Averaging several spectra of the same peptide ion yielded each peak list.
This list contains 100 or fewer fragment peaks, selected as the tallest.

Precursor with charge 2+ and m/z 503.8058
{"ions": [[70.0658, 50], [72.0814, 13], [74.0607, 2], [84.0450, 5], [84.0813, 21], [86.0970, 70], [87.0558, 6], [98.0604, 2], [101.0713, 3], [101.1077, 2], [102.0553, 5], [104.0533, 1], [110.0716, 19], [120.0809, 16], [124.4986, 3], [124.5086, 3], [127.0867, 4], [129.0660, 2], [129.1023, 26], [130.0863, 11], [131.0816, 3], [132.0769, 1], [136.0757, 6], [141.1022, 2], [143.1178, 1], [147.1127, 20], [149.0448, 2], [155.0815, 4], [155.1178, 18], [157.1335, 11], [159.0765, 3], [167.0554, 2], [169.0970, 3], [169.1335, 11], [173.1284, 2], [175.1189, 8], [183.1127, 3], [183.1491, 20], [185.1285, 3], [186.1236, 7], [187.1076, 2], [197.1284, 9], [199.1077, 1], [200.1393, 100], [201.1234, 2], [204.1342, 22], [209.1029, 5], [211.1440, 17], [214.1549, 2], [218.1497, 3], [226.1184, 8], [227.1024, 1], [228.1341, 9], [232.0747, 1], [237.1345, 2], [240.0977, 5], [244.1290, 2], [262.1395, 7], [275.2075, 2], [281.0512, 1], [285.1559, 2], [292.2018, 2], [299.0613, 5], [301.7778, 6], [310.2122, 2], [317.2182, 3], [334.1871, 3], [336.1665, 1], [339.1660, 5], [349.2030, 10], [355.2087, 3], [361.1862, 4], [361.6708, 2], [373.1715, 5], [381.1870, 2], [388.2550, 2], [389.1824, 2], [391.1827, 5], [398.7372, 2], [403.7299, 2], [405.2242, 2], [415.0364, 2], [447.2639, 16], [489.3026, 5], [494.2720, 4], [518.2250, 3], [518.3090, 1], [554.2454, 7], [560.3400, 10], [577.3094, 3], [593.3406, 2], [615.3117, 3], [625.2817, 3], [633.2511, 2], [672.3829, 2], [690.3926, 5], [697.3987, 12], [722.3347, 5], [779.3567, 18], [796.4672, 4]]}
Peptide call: LPVHATAIGK (prob. 99%)
Elemental formula: C46H79N13O12; Share of listed intensity explained: 55%; Bonds covered: 8 of 9; Source protein: HTH-type transcriptional regulator XynR (xynR, P77300); Position in protein: 132-141; Species: Escherichia coli; Residues whose order the peaks leave open: L1-P2
Peak assignments: 147.1127 = y1 | 204.1342 = y2 | 317.2182 = y3 | 388.2550 = y4 | 489.3026 = y5 | 560.3400 = y6 | 697.3987 = y7 | 349.2030 = y7++ | 796.4672 = y8 | 398.7372 = y8++ | 211.1440 = b2 | 310.2122 = b3 | 518.3090 = b5 | 690.3926 = b7 | 129.1023 = y1-H2O | 130.0863 = y1-NH3 | 186.1236 = y2-H2O | 187.1076 = y2-NH3 | 292.2018 = b3-H2O | 672.3829 = b7-H2O | 183.1491 = a2 | 157.1335 = int AI-CO | 169.1335 = int PV-CO | 185.1285 = int AI | 197.1284 = int PV | 209.1029 = int HA | 226.1184 = int ATA-H2O | 237.1345 = int VH | 244.1290 = int ATA | 334.1871 = int PVH | 381.1870 = int HATA | 405.2242 = int PVHA | 577.3094 = int PVHATA | 70.0658 = imm. P | 72.0814 = imm. V | 74.0607 = imm. T | 84.0813 = imm. K-NH3 | 86.0970 = imm. L/I | 101.1077 = imm. K | 110.0716 = imm. H

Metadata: Sample from Escherichia coli. The spectra were recorded with HCD fragmentation.